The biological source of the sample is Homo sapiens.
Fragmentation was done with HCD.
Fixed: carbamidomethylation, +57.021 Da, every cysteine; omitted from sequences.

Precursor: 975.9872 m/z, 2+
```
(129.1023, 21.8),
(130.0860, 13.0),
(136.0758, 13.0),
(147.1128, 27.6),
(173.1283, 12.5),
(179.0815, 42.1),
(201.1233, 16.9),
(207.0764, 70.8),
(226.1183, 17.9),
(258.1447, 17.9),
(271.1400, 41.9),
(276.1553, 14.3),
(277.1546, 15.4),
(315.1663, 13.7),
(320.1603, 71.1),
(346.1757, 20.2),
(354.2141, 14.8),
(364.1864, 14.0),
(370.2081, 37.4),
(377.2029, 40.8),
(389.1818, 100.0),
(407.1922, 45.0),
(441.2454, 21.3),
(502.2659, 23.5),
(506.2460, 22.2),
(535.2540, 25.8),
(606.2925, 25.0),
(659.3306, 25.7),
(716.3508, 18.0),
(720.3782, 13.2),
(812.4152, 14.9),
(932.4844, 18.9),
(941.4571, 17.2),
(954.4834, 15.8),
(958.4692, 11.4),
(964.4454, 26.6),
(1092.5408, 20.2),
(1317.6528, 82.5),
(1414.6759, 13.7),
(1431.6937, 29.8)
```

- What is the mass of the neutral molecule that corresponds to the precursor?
  1949.960 Da, found by subtracting 1.00728 from the m/z and multiplying the difference by 2.

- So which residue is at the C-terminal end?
  Lysine (K).

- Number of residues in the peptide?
  Residues: 16.

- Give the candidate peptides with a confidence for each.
  1. (carb)-YLSINPQKDETLETEK | 99%

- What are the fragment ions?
  129.1023	y1-18
130.0860	y1-17
136.0758	immonium Y
147.1128	y1
173.1283	int LS-28
179.0815	a1
201.1233	int LS
207.0764	b1
226.1183	int PQ
258.1447	y2-18
276.1553	y2
315.1663	int SIN
320.1603	b2
354.2141	int PQK
377.2029	y3
389.1818	b3-18
407.1922	b3
502.2659	b4-18
506.2460	y4
659.3306	y11^2
716.3508	y12^2
720.3782	y6
964.4454	y8
1092.5408	y9
1317.6528	y11
1414.6759	y12-17
1431.6937	y12

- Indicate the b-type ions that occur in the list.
  b1, b2 and b3.

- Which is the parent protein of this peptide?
  Alpha-centractin (ACTR1A, P61163), residues 223 to 238.

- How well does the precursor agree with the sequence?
  Theoretical m/z 975.9864; mass error +0.8 ppm.